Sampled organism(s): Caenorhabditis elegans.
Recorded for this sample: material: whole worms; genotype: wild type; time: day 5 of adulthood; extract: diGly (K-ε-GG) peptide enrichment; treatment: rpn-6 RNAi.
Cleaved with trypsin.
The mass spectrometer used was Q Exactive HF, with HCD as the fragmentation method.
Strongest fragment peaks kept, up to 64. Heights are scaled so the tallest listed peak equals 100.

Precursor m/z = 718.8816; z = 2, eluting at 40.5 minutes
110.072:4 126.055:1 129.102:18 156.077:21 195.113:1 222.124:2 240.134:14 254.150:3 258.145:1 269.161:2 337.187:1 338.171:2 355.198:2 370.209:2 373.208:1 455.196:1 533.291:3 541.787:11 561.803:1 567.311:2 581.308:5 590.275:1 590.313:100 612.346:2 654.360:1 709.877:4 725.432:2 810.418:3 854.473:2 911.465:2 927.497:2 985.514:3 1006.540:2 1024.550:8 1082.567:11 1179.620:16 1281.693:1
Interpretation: EKPPMELK[GG]TLH
Conf.: secure
Other candidates: none in contention
Formula: C63H105N17O19S
Calculated monoisotopic mass: 1435.7493 Da
Error: -0.5 ppm
Explained intensity: 82%
Cleavages seen: 10 of 10
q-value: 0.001
Protein match: RING-type domain-containing protein (CELE_F43C11.7, Q9U5C1)
Residues: 273-283
Observed mass: 1435.749 Da
Marked peaks: {"immonium H": 110.072, "y1": 156.077, "internal-PP": 195.113, "b2-H2O": 240.134, "b2": 258.145, "y2": 269.161, "b3-H2O": 337.187, "b3-NH3": 338.171, "b3": 355.198, "y3": 370.209, "internal-PPME": 455.196, "y8++": 541.787, "y9-H2O++": 581.308, "y9++": 590.313, "y4": 612.346, "y10++": 654.360, "precursor-H2O++": 709.877, "y5": 725.432, "internal-PPMELK[GG]": 810.418, "y6": 854.473, "y7": 985.514, "y8": 1082.567, "y9": 1179.620, "b10": 1281.693}